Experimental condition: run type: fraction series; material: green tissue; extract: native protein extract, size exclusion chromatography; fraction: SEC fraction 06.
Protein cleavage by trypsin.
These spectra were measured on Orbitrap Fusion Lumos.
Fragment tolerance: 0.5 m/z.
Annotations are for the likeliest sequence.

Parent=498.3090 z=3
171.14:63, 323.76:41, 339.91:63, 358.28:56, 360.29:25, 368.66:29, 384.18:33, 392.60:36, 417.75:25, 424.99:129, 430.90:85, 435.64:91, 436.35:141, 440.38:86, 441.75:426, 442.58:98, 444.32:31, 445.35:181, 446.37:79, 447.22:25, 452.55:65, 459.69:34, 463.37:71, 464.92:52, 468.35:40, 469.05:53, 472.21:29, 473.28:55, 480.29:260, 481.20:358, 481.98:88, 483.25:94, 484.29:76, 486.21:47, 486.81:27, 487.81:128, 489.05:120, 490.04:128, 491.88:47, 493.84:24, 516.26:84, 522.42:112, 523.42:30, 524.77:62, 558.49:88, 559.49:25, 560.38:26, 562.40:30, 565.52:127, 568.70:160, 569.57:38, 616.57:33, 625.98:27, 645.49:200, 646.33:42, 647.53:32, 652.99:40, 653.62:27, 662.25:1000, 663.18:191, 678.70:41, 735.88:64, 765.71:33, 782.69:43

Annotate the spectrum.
[(171.14, "b2"), (358.28, "y3"), (424.99, "b9^2"), (436.35, "y8^2"), (445.35, "y4"), (464.92, "y9^2"), (558.49, "y5"), (565.52, "b6"), (568.70, "b12^2"), (645.49, "y6"), (646.33, "y6+i"), (662.25, "y13^2")]

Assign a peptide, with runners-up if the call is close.
AVPLALGLLSISNPK
Confidence in the match: 99%

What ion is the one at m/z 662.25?
m/z 662.25 represents y13^2, namely the last 13 residues (PLALGLLSISNPK), charge 2+.